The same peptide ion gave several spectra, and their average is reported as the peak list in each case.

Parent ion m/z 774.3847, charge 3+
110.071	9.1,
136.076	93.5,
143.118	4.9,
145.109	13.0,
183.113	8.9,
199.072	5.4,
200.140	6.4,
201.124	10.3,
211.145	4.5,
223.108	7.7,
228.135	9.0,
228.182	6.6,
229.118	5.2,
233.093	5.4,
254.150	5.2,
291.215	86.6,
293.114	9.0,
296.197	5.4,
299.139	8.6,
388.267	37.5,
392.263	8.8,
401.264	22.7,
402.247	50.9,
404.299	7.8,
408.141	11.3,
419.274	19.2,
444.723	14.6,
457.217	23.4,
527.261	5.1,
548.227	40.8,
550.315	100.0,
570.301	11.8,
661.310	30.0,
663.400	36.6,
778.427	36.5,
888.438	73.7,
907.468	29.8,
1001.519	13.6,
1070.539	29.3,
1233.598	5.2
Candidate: [iTRAQ4plex]-DQC[Carbamidomethyl]LNILSYYEDIMQK[iTRAQ4plex] (prob. 0.99)
Modified residues: an iTRAQ 4-plex tag on the N-terminus, carbamidomethylation on C3 and an iTRAQ 4-plex tag on K16
Explained intensity: 82%
Bond coverage: 12 of 15
Order not fixed by the main ion series: D1-C3, N5-I6
Fragment matches: 291.215 y1 +K[iTRAQ4plex] | 419.274 y2 +Q | 550.315 y3 +M | 663.400 y4 +I | 778.427 y5 +D | 907.468 y6 +E | 1070.539 y7 +Y | 1233.598 y8 +Y | 548.227 b3 +[iTRAQ4plex]-DQC[Carbamidomethyl] | 661.310 b4 +L | 888.438 b6 +NI | 1001.519 b7 +L | 401.264 y2-H2O | 402.247 y2-NH3 | 527.261 y7-NH3++ | 183.113 int LS-H2O | 200.140 int LN-CO | 201.124 int LS | 228.135 int LN | 229.118 int DI | 293.114 int YE | 408.141 int YED | 136.076 immonium Y | 145.109 cleaved tag

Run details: The sample was sourced from Plasmodium falciparum. Fragmentation was done with HCD.